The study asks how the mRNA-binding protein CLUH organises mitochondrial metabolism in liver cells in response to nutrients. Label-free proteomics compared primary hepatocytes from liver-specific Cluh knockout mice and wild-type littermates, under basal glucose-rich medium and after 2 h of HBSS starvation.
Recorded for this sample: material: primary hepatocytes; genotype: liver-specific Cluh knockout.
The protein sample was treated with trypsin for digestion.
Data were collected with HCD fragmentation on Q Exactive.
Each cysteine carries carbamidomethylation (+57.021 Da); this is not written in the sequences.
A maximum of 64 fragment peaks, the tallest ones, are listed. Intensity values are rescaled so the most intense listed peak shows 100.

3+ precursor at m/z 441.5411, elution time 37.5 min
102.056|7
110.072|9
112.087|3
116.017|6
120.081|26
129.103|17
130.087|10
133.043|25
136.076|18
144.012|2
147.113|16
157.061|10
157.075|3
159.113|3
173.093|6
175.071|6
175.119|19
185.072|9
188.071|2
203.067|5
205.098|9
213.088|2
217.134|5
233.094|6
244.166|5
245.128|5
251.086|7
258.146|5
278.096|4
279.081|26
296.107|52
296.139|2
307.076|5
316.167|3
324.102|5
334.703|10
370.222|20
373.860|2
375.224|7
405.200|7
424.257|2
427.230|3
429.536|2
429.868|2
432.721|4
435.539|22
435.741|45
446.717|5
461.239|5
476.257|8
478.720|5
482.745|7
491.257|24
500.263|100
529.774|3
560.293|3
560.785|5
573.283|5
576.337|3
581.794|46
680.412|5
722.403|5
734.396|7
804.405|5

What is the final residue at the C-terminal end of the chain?
Arginine, symbol R.

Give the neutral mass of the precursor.
In daltons, 1321.601, from (m/z − 1.00728) × 3.

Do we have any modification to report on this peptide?
No.

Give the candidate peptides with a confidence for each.
CYEMASHLRR
How sure: very strong
Not ruled out: nothing close

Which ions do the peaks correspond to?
{"102.056": "imm(E)", "110.072": "imm(H)", "112.087": "imm(R-NH3)", "133.043": "a(1)+", "136.076": "imm(Y)", "175.119": "y(1)+", "296.107": "a(2)+", "324.102": "b(2)+", "334.703": "y(5)++", "370.222": "y(6)++", "427.230": "y(7)-NH3++", "435.539": "precursor-H2O+++", "435.741": "y(7)++", "491.257": "y(8)-H2O++", "500.263": "y(8)++", "573.283": "y(9)-NH3++", "581.794": "y(9)++", "722.403": "y(6)-NH3+"}

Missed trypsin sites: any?
Total missed: 1 (after R9).

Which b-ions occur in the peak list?
b2.